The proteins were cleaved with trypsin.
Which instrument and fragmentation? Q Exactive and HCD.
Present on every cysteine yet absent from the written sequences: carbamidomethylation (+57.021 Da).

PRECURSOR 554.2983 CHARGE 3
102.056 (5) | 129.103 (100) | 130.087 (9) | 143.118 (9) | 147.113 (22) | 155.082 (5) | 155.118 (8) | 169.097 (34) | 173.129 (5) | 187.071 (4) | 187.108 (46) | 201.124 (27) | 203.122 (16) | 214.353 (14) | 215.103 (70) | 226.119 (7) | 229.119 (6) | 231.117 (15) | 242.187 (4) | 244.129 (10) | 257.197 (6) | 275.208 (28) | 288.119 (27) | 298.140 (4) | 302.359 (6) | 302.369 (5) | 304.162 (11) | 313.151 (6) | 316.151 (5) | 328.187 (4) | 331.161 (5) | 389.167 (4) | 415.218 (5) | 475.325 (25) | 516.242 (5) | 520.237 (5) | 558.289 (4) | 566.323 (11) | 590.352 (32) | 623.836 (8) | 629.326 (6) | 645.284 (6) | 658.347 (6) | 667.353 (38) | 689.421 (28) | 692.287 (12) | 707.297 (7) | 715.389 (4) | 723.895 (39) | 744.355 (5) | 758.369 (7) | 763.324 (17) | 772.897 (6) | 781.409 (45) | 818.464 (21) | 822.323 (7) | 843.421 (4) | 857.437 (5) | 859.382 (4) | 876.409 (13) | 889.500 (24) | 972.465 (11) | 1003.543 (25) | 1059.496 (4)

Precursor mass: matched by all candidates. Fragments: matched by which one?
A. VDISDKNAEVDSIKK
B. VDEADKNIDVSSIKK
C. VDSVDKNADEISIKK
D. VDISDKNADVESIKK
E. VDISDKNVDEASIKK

A, which is VDISDKNAEVDSIKK. Match counts for b and y ions: 19 for A, 6 for B, 7 for C, 16 for D and 14 for E.

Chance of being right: 99%
What each peak is: [(129.103, "y1-18"), (215.103, "b2"), (187.108, "a2"), (781.409, "y14^2"), (723.895, "y13^2"), (667.353, "y12^2"), (590.352, "y5"), (275.208, "y2"), (689.421, "y6"), (201.124, "int IS"), (475.325, "y4"), (1003.543, "y9"), (889.500, "y8"), (147.113, "y1"), (818.464, "y7"), (566.323, "y10^2"), (972.465, "b9"), (244.129, "int DK"), (130.087, "y1-17"), (623.836, "y11^2"), (658.347, "b6"), (313.151, "int SDK-18"), (229.119, "int DI"), (772.897, "y14-17^2"), (257.197, "y2-18"), (316.151, "int DIS"), (102.056, "imm(E)"), (173.129, "int IS-28"), (415.218, "b4"), (331.161, "int SDK"), (298.140, "int DIS-18"), (843.421, "b8"), (328.187, "b3"), (242.187, "int IK")]